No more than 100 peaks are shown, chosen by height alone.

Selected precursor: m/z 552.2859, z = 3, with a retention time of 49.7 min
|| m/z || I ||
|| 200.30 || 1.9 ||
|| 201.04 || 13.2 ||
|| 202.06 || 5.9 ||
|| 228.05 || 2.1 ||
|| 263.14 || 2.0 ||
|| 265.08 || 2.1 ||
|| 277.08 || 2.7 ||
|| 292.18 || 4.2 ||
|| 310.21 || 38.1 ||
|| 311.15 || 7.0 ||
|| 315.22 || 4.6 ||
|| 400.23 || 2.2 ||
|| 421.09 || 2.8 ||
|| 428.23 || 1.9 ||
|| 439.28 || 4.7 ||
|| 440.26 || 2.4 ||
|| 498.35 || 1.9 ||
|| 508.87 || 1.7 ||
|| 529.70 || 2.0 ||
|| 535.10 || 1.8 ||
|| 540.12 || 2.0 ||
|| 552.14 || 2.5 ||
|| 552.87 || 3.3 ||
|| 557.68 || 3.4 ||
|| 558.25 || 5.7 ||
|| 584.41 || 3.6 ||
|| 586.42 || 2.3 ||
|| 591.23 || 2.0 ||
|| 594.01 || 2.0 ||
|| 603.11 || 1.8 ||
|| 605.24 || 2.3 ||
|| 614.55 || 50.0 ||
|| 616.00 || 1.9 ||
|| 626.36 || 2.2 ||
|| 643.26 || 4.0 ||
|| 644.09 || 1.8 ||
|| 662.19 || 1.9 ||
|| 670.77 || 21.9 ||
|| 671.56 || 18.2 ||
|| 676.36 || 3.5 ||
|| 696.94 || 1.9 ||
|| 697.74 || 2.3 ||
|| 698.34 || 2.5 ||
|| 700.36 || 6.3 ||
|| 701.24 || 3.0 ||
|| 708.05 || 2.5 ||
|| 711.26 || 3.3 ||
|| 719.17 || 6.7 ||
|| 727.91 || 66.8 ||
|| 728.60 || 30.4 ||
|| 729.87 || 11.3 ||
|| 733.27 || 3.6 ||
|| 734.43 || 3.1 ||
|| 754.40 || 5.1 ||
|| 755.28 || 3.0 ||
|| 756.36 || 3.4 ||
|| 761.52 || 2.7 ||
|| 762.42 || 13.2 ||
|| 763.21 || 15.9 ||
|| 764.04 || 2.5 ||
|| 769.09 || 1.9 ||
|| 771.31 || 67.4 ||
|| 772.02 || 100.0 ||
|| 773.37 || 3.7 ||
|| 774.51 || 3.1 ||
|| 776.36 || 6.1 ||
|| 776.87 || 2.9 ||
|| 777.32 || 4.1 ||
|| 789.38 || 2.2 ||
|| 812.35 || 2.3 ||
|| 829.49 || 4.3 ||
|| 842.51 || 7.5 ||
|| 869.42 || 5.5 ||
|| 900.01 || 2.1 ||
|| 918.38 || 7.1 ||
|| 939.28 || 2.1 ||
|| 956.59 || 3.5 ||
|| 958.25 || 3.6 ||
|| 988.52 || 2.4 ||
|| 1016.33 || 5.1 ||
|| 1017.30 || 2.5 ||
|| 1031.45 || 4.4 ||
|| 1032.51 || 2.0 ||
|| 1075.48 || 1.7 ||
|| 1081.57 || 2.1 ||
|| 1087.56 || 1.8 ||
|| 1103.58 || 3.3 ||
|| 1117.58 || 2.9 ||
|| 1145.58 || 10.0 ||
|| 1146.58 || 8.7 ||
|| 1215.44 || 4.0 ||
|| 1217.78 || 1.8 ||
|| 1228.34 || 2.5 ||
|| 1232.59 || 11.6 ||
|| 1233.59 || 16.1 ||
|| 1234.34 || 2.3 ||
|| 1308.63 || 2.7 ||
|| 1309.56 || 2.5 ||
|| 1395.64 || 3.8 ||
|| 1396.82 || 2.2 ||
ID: LSNILREEGGFEYK 0.99
Precursor mass error: -0.2 ppm
Interpreted peaks:
* 771.31 = y13^2
* 727.91 = y12^2
* 614.55 = y10^2
* 310.21 = y2
* 670.77 = y11^2
* 763.21 = y13-NH3^2
* 201.04 = b2
* 762.42 = y13-H2O^2
* 700.36 = y6
* 439.28 = y3
* 315.22 = b3
* 829.49 = y7
* 292.18 = y2-H2O
* 643.26 = y5
* 701.24 = y6+i
* 586.42 = y4
* 644.09 = y5+i

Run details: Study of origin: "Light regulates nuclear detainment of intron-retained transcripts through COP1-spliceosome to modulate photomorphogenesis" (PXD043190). organism=Arabidopsis thaliana. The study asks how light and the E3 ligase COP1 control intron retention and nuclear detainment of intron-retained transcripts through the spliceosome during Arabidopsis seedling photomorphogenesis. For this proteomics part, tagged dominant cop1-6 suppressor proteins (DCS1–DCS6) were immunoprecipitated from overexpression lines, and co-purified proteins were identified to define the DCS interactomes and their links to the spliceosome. The sample: genotype: DCS6 overexpression (YFP tag); treatment: immunoprecipitation bait DCS6 (YFP tag). The proteins were cleaved with trypsin. Instrument = Orbitrap Fusion; fragmentation = HCD. The fragment scans are low resolution (about ±0.5 m/z).